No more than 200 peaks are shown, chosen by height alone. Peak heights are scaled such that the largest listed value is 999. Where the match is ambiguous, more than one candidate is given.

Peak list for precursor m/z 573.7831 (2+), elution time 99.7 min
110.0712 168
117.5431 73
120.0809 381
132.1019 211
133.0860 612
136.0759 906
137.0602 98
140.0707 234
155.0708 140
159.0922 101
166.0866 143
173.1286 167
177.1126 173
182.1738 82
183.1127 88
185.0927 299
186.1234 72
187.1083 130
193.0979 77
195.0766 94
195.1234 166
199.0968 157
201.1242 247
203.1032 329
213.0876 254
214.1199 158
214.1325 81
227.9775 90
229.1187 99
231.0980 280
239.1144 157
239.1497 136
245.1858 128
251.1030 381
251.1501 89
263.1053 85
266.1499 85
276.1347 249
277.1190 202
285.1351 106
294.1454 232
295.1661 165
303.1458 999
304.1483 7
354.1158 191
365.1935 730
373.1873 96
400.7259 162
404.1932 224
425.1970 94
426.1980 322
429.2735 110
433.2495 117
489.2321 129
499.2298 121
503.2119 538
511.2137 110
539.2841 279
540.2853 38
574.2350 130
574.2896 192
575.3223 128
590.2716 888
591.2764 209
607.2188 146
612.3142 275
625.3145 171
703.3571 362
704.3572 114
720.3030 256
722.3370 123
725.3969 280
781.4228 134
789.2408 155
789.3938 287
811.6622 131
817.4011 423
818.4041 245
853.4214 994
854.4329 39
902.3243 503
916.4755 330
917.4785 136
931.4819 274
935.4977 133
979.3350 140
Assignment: ETVNIWTHF
Reliability: 0.99
PTMs: none | Molecular formula: C54H75N13O15 | Theoretical neutral mass: 1145.5506 Da | Error: +0.9 ppm | Share of listed intensity explained: 33% | Bond coverage: 7 of 8 | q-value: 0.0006 | Protein's organism: Homo sapiens | Measured neutral mass: 1145.552 Da | Residues the ladder does not order: E1-T2
Ion assignments:
  110.0712 immonium H
  120.0809 immonium F
  159.0922 immonium W
  166.0866 y1
  203.1032 a2
  213.0876 b2-H2O
  231.0980 b2
  285.1351 y2-H2O
  303.1458 y2
  304.1483 y2 iso1
  404.1932 y3
  425.1970 int(WTH)
  426.1980 b4-H2O
  539.2841 b5-H2O
  540.2853 b5-H2O iso1
  590.2716 y4
  591.2764 y4 iso1
  703.3571 y5
  704.3572 y5 iso1
  817.4011 y6
  818.4041 y6 iso1
  916.4755 y7
  917.4785 y7 iso1

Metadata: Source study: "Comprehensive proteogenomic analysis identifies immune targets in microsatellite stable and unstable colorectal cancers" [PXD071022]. Material from Homo sapiens was analysed. Conditions of this sample: material: primary tumor tissue (colon); clinical group: colorectal adenocarcinoma; extract: HLA class I peptides (W6/32 immunoprecipitation). No protease digestion was performed before the peptides were measured. Acquisition instrument: Orbitrap Ascend.